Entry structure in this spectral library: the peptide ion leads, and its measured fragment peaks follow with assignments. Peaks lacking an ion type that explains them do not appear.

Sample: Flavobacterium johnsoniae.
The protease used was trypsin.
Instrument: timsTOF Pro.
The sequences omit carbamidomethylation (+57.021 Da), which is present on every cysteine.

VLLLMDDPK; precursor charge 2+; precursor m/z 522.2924
213.160[14] (b2)
226.157[9] (y2-18)
244.165[18] (y2)
326.246[8] (b3)
473.247[10] (internal LLMD)
474.221[14] (y4)
605.261[47] (y5)
718.348[81] (y6)
831.430[100] (y7)
Probability correct: 99%

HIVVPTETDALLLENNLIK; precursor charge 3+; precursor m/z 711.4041
251.149[12] (b2)
342.179[10] (internal NNL)
350.218[37] (b3)
357.179[12] (internal LEN)
379.714[20] (b7-18(2+))
449.289[44] (b4)
478.795[9] (y8(2+))
487.746[19] (b9-18(2+))
496.755[23] (b9(2+))
532.275[29] (b10(2+))
544.221[35] (internal PTETD)
588.815[10] (b11(2+))
601.364[31] (y5)
629.379[8] (b6-18)
647.388[28] (b6)
730.412[100] (y6)
776.426[15] (b7)
826.457[8] (y7-17)
833.451[10] (y15-18(2+))
843.488[82] (y7)
937.004[9] (b17(2+))
939.556[7] (y8-17)
956.575[47] (y8)
992.501[13] (b9)
1063.537[12] (b10)
1069.665[11] (y9)
1289.718[7] (b12)
1356.768[8] (y12)
Probability correct: 99%

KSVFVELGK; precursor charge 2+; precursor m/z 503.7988
317.215[17] (y3)
446.263[10] (y4)
692.395[26] (y6)
791.456[4] (y7)
878.495[100] (y8)
Probability correct: 99%

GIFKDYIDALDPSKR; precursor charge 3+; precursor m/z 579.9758
292.659[11] (y5-18(2+))
313.186[10] (internal PSK)
390.250[12] (y3)
391.197[20] (internal FKD)
410.723[11] (b7-17(2+))
487.296[100] (y4)
602.324[78] (y5)
646.831[15] (y11(2+))
715.413[32] (y6)
724.366[16] (b6)
784.406[12] (y13(2+))
837.445[15] (b7)
901.474[11] (y8)
952.478[36] (b8)
1737.907[50] (prec)
Probability correct: 99%